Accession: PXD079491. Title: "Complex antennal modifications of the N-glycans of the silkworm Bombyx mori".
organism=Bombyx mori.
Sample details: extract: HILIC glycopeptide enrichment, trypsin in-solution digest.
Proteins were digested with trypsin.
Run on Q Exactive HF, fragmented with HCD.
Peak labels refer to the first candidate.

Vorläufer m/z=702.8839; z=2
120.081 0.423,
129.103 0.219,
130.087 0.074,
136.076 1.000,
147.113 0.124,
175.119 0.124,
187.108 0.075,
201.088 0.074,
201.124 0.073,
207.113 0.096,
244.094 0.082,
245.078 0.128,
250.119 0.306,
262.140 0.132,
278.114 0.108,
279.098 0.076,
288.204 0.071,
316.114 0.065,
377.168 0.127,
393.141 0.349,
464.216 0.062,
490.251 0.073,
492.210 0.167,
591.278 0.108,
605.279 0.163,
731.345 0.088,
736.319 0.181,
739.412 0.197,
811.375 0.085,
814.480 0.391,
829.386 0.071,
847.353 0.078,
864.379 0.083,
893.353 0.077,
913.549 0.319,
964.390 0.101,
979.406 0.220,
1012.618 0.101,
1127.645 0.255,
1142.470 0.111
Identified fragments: 175.119 is y1, 288.204 is y2, 814.480 is y7, 913.549 is y8, 1012.618 is y9, 1127.645 is y10, 278.114 is b2, 393.141 is b3, 492.210 is b4, 591.278 is b5, 250.119 is a2, 464.216 is a4, 279.098 is int. YD, 136.076 is imm(Y)
First choice: (+57.02)-GYDVVLGVQEIR
Confidence: likely
Competing matches: none